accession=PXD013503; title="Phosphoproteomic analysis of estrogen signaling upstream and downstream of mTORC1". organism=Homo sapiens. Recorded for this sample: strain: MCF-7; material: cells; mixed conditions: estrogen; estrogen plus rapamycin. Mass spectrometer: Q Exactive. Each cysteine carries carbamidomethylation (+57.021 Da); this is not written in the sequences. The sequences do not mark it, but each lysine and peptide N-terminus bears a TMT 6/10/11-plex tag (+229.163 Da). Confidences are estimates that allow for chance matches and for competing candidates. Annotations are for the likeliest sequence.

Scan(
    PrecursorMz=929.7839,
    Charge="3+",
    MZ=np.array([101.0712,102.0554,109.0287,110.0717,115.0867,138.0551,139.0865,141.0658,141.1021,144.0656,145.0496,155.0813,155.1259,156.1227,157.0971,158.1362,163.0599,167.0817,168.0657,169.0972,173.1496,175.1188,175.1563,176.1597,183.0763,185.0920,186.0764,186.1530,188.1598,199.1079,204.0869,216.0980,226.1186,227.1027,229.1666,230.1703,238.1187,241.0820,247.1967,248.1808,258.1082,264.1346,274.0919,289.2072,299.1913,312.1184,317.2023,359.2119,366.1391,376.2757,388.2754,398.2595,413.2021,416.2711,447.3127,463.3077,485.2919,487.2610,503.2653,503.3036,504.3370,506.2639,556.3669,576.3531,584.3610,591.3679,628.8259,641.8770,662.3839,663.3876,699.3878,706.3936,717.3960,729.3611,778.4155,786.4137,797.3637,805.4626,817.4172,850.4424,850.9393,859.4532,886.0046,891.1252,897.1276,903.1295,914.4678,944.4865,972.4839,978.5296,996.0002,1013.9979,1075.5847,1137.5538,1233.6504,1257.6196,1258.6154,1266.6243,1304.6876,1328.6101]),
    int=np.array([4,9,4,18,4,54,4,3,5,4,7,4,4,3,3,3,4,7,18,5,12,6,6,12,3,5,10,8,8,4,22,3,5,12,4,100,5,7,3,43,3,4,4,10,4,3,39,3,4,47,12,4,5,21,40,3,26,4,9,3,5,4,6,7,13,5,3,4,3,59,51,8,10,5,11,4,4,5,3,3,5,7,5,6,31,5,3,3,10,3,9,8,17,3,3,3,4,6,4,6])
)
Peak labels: y1+ +K at 376.2757, y2+ +A at 447.3127, y3+ +E at 576.3531, y4+ +S at 663.3876, y5+ +D at 778.4155, y7+ +SL at 978.5296, y8+ +P at 1075.5847, y10+ +GT at 1233.6504, y11+ +A at 1304.6876, y14++ +QRE at 859.4532, y17++ +SGE at 996.0002, b1+ +S at 317.2023, b2+ +V at 416.2711, b5+ +S[+79.9663]VD at 797.3637, y14-H2O++ at 850.4424, y14-NH3++ at 850.9393, y20-H3PO4++ at 1137.5538, b2-H2O+ at 398.2595, b3-H3PO4+ at 485.2919, b4-H3PO4+ at 584.3610, b5-H3PO4+ at 699.3878, b6-H3PO4+ at 786.4137, b8-H3PO4+ at 972.4839, b10-H3PO4++ at 628.8259, b18-H3PO4++ at 1013.9979, a1+ at 289.2072, a2+ at 388.2754, prec-H3PO4+++ at 897.1276, internal PS-CO at 157.0971, internal PS-H2O at 167.0817, internal PS at 185.0920, internal TP at 199.1079, internal EQ at 258.1082, internal VS[+79.9663]V at 366.1391, internal PSLD at 413.2021, imm. Q at 101.0712, imm. E at 102.0554, tag ion at 230.1703
ID: SVS[+79.9663]VDSGEQREAGTPSLDSEAK - strong
PTMs: phosphorylation on S3
Calculated monoisotopic mass: 2786.3377 Da
Mass error: -2.8 ppm
Backbone bonds with an ion: 13 of 21
Species: Homo sapiens